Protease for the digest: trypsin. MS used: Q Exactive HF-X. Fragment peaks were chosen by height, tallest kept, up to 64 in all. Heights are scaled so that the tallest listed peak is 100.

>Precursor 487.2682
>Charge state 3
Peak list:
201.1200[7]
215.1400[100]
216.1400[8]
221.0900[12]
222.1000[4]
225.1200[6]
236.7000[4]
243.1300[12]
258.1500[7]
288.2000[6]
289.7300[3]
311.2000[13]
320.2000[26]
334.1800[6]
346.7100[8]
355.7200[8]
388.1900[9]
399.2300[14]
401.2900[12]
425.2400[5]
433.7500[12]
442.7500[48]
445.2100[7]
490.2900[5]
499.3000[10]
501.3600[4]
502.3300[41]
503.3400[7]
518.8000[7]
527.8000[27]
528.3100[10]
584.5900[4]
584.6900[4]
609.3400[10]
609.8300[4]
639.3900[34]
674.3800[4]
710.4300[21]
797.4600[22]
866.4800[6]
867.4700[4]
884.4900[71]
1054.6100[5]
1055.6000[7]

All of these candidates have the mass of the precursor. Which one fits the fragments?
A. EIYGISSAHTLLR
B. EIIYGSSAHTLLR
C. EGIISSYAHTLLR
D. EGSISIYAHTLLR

A

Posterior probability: 99%
Marked peaks: a2 215.1400, int. YG 221.0900, b2-H2O 225.1200, b2 243.1300, y2 288.2000, y5-H2O^2+ 311.2000, y5^2+ 320.2000, y6-H2O^2+ 346.7100, y6^2+ 355.7200, b3-H2O 388.1900, y7^2+ 399.2300, y3 401.2900, y8-H2O^2+ 433.7500, y8^2+ 442.7500, b4-H2O 445.2100, y9-H2O^2+ 490.2900, y9^2+ 499.3000, y4 502.3300, y10-H2O^2+ 518.8000, y10^2+ 527.8000, y11^2+ 609.3400, y5 639.3900, y6 710.4300, y7 797.4600, y8-H2O 866.4800, y8-NH3 867.4700, y8 884.4900, y10 1054.6100